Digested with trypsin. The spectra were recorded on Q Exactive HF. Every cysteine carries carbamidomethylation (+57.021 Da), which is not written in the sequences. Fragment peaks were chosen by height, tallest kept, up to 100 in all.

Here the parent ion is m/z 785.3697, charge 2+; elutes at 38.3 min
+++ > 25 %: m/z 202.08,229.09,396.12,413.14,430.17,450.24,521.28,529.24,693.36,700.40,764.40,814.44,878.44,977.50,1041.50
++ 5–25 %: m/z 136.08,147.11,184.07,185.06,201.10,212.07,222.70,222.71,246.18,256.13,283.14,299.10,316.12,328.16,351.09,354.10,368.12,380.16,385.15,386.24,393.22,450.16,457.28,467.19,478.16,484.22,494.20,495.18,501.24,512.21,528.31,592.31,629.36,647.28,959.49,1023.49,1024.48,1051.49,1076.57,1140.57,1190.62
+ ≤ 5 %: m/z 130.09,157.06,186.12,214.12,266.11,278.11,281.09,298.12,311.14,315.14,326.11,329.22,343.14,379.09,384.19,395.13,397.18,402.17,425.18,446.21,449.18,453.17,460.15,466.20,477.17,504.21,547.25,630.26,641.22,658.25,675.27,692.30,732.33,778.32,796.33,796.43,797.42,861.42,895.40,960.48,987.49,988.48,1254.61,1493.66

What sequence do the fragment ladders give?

The neutral mass of the precursor (m/z 785.3697, 2+) is 1568.725 Da.

We read the y series from the C-terminus, starting from water plus a proton (19.018):
y1 147.11: +128.09 = K
y2 246.18: +99.07 = V
y3 393.22: +147.04 = M(+15.99)
y4 450.24: +57.02 = G
y5 521.28: +71.04 = A
y6 592.31: +71.03 = A
y7 693.36: +101.05 = T
y8 764.40: +71.04 = A
y9 878.44: +114.04 = N
y10 1041.50: +163.06 = Y
y11 1140.57: +99.07 = V
y12 1254.61: +114.04 = N
Gap from the last y ion to MH+: 315.12 = maybe E + W; order not shown

b ladder as read from the N-terminus, with a proton (1.007) as the base:
b2 202.08: +201.07 = maybe N + S; order not shown
b3 316.12: +114.04 = N
b4 430.17: +114.05 = N
b5 529.24: +99.07 = V
b6 692.30: +163.06 = Y

Result: [201.07]NNVYNATAAGM(ox)VK, incomplete where a mass is shown.

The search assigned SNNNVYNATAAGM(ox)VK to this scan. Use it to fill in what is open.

The gap of 201.07 is SN, calculated 201.075.
Calculated mass 1568.725 Da; observed 1568.725 Da.

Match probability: 99%
Fragment annotation: y10-64 at 977.50, y10 at 1041.50, y9 at 878.44, y9-64 at 814.44, y7 at 693.36, b4-17 at 413.14, b2 at 202.08, b4 at 430.17, internal-NN at 229.09, y8 at 764.40, y4 at 450.24, y5 at 521.28, b5 at 529.24, y8-64 at 700.40, y7-64 at 629.36, y6 at 592.31, b5-17 at 512.21, y6-64 at 528.31, y4-64 at 386.24, y5-64 at 457.28, b3 at 316.12, y11-64 at 1076.57, internal-NNV at 328.16, b3-17 at 299.10, y11 at 1140.57, b2-18 at 184.07, internal-NN-28 at 201.10, y12-64 at 1190.62, y1 at 147.11, b2-17 at 185.06, y2 at 246.18, a5 at 501.24, y10-17 at 1024.48, imm(Y) at 136.08, y10-18 at 1023.49, y3 at 393.22, a4 at 402.17, y9-17 at 861.42, internal-NNN at 343.14, b3-18 at 298.12, internal-NV-28 at 186.12, y3-64 at 329.22, b6-17 at 675.27, internal-NV at 214.12, internal-YN at 278.11, y1-17 at 130.09, y12 at 1254.61, b6 at 692.30